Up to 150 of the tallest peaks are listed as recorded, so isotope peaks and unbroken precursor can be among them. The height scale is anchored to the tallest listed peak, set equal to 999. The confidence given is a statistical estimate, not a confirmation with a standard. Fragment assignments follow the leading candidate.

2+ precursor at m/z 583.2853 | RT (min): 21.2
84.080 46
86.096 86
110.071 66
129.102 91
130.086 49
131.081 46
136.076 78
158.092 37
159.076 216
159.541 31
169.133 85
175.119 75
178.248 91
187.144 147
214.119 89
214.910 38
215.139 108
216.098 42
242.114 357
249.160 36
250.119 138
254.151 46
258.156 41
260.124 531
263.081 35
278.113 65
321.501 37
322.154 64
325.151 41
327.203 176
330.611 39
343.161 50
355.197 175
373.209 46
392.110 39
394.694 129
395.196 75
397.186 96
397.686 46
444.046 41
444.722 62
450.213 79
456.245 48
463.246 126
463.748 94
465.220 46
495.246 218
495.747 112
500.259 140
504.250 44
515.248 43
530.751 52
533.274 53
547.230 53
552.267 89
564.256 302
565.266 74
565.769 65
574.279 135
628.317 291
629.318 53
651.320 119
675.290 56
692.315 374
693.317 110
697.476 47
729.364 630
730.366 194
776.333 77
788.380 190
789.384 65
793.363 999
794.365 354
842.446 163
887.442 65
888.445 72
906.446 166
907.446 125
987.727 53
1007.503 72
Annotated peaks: 86.096 -> immonium L/I; 131.081 -> a2+; 158.092 -> y1-NH3+; 159.076 -> b2+; 175.119 -> y1+; 187.144 -> int TL-CO; 215.139 -> int TL; 242.114 -> b3-H2O+; 258.156 -> y2-CH4SO+; 260.124 -> b3+; 322.154 -> y2+; 355.197 -> b4-H2O+; 373.209 -> b4+; 397.186 -> y6++; 397.686 -> y6++ iso1; 444.722 -> y7-H2O++; 450.213 -> y3+; 456.245 -> b5-H2O+; 495.246 -> y8-H2O++; 495.747 -> y8-H2O++ iso1; 500.259 -> y4-CH4SO+; 504.250 -> y8++; 547.230 -> y4-NH3+; 564.256 -> y4+; 574.279 -> precursor-H2O++; 628.317 -> y5-CH4SO+; 629.318 -> y5-CH4SO+ iso1; 675.290 -> y5-NH3+; 692.315 -> y5+; 693.317 -> y5+ iso1; 729.364 -> y6-CH4SO+; 730.366 -> y6-CH4SO+ iso1; 776.333 -> y6-NH3+; 793.363 -> y6+; 794.365 -> y6+ iso1; 842.446 -> y7-CH4SO+; 906.446 -> y7+; 907.446 -> y7+ iso1; 1007.503 -> y8+
ID: TGTLTQNQM[Oxidation]R, probability 0.99
Modifications: oxidation on M9 | Formula: C45H80N16O18S | Share of listed intensity explained: 70% | Cleavages seen: 8 of 9 | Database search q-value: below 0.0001 | Neutral mass: 1164.556 Da | Order not fixed by the main ion series: T1-G2

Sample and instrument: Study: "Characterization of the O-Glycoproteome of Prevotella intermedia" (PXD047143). Sample organism: Prevotella intermedia ATCC 25611 = DSM 20706. Sample conditions: strain: ATCC 25611. The protease used was trypsin. Instrument: Orbitrap Fusion Lumos.